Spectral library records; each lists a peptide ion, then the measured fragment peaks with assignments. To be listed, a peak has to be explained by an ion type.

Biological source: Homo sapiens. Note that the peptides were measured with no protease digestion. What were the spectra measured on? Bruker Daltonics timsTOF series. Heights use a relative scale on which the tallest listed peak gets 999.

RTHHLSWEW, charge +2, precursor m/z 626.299
1251.59 / 999 (precursor)
1047.51 / 522 (b(8))
645.35 / 260 (b(5))
918.46 / 207 (b(7))
732.39 / 207 (b(6))
1029.49 / 174 (b(8)-H2O)
532.27 / 164 (b(4))
890.46 / 135 (a(7))
617.35 / 102 (a(5))
395.21 / 101 (b(3))
1019.52 / 94 (a(8))
714.37 / 79 (b(6)-H2O)
857.39 / 70 (y(6))
316.12 / 47 (y(2)-H2O)
617.79 / 28 (precursor-NH3 2+)
403.15 / 26 (internal SWE)
451.23 / 23 (b(7)-NH3 2+)
704.39 / 22 (a(6))
334.14 / 22 (y(2))
520.21 / 18 (y(3))
504.27 / 16 (a(4))
450.73 / 16 (b(7)-H2O 2+)
628.32 / 16 (b(5)-NH3)
607.24 / 14 (y(4))
274.11 / 13 (internal SW)
How sure: 99%

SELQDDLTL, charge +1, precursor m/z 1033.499
801.36 / 999 (b(7))
688.28 / 620 (b(6))
783.35 / 412 (b(7)-H2O)
773.36 / 370 (a(7))
671.26 / 240 (b(6)-NH3)
1016.49 / 239 (precursor-NH3)
884.39 / 216 (b(8)-H2O)
686.32 / 191 (y(6)-H2O)
458.23 / 188 (b(4))
573.25 / 181 (b(5))
359.12 / 160 (internal QDD)
472.20 / 136 (internal LQDD)
902.40 / 118 (b(8))
How sure: 90%

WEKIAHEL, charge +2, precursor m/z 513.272
710.41 / 999 (y(6))
839.46 / 543 (y(7))
582.32 / 335 (y(5))
469.24 / 290 (y(4))
398.20 / 165 (y(3))
737.41 / 128 (a(6))
765.41 / 101 (b(6))
540.28 / 92 (b(4)-NH3)
821.44 / 88 (y(7)-H2O)
894.45 / 82 (b(7))
427.20 / 74 (b(3)-NH3)
557.29 / 70 (b(4))
877.42 / 70 (b(7)-NH3)
504.27 / 66 (precursor-H2O 2+)
610.31 / 63 (b(5)-H2O)
316.12 / 61 (b(2))
How sure: 99%

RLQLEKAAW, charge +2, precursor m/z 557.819
1114.63 / 999 (precursor)
910.54 / 290 (b(8))
839.50 / 260 (b(7))
640.37 / 195 (b(5))
768.47 / 169 (b(6))
821.50 / 143 (b(7)-H2O)
811.51 / 90 (a(7))
882.54 / 73 (a(8))
612.38 / 38 (a(5))
511.33 / 36 (b(4))
398.25 / 31 (b(3))
893.51 / 22 (b(8)-NH3)
483.33 / 22 (a(4))
751.45 / 15 (b(6)-NH3)
475.26 / 13 (y(4))
822.48 / 12 (b(7)-NH3)
276.13 / 12 (y(2))
How sure: 99%

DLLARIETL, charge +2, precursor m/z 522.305
702.41 / 999 (y(6))
815.49 / 958 (y(7))
811.46 / 424 (b(7))
684.40 / 210 (y(6)-H2O)
797.49 / 151 (y(7)-H2O)
912.51 / 145 (b(8))
631.37 / 126 (y(5))
654.42 / 59 (a(6))
342.20 / 53 (b(3))
682.43 / 52 (b(6))
884.51 / 50 (a(8))
793.45 / 28 (b(7)-H2O)
794.44 / 27 (b(7)-NH3)
How sure: 99%

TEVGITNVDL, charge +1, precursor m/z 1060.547
814.43 / 999 (b(8))
715.36 / 448 (b(7))
797.40 / 407 (b(8)-NH3)
830.45 / 300 (y(8))
601.31 / 276 (b(6))
561.28 / 270 (y(5))
500.27 / 260 (b(5))
929.45 / 249 (b(9))
912.43 / 227 (b(9)-NH3)
387.18 / 218 (b(4))
796.41 / 155 (b(8)-H2O)
786.43 / 145 (a(8))
583.30 / 136 (b(6)-H2O)
697.34 / 131 (b(7)-H2O)
472.27 / 115 (a(5))
315.16 / 114 (internal TNV)
482.26 / 98 (b(5)-H2O)
543.28 / 82 (y(5)-H2O)
1042.53 / 58 (precursor-H2O)
How sure: 99%